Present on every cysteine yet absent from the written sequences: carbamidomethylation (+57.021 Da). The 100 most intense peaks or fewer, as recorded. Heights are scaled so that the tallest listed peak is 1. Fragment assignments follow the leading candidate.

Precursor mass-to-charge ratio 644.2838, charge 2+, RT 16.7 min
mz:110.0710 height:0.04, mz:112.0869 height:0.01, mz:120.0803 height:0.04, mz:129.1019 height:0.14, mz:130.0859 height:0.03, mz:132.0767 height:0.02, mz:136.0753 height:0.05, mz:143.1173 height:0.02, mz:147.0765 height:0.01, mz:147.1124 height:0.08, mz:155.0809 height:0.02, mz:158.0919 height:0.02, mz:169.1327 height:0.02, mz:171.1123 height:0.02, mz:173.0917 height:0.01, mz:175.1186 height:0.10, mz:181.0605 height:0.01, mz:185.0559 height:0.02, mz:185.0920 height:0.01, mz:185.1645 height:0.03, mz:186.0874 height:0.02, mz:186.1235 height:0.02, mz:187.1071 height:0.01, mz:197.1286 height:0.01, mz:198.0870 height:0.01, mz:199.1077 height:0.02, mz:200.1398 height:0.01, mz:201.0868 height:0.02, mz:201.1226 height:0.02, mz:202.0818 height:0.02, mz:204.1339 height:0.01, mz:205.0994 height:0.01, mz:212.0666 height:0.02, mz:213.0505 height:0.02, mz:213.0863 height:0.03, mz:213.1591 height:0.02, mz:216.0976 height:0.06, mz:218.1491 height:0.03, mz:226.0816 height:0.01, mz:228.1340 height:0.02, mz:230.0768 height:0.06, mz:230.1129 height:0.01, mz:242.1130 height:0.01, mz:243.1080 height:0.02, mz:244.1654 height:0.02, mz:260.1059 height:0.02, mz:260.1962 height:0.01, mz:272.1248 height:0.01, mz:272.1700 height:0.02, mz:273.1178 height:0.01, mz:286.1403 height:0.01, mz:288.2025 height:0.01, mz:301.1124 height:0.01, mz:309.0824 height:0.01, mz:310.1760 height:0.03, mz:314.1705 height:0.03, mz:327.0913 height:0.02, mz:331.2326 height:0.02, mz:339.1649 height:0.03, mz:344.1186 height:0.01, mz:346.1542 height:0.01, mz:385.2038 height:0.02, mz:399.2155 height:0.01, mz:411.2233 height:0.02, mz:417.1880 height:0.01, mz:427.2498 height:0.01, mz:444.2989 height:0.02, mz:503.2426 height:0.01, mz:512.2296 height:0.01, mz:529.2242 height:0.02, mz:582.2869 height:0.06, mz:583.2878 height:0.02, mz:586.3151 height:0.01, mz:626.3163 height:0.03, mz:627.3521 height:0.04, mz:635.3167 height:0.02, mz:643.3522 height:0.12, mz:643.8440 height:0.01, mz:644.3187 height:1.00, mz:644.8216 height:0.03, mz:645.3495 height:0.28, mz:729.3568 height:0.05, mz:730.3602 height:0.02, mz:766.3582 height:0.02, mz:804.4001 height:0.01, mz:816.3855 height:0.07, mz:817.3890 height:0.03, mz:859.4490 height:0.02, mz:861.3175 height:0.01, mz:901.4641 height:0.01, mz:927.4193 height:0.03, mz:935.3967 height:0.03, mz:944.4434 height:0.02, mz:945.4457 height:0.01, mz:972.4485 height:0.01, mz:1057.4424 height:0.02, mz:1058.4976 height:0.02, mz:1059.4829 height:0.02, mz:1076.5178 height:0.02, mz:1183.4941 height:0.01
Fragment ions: 120.0803: imm F, 129.1019: y1-H2O, 130.0859: y1-NH3, 136.0753: imm Y, 147.1124: y1, 202.0818: a2, 212.0666: b2-H2O, 213.0505: b2-NH3, 230.0768: b2, 273.1178: int GNT, 310.1760: y2, 327.0913: b3-NH3, 344.1186: b3, 411.2233: y3, 582.2869: y5, 583.2878: y5 M+1, 729.3568: y6, 730.3602: y6 M+1, 816.3855: y7, 817.3890: y7 M+1, 927.4193: y8-NH3, 944.4434: y8, 945.4457: y8 M+1, 1058.4976: y9
Call: DNNQSFGNTYK
ID confidence: near certain, 99%
Next best: none found
Monoisotopic mass: 1286.5527 Da
Intensity explained: 24%
Bonds covered: 8 of 10
Stretches of unproven order: D1-N2, G7-N8

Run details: Experimental condition: organism: human gut metagenome; material: feces (ex vivo cultured gut microbiota). The protease used was trypsin. Mass spectrometer: Orbitrap Exploris 480. Fragmentation method: HCD.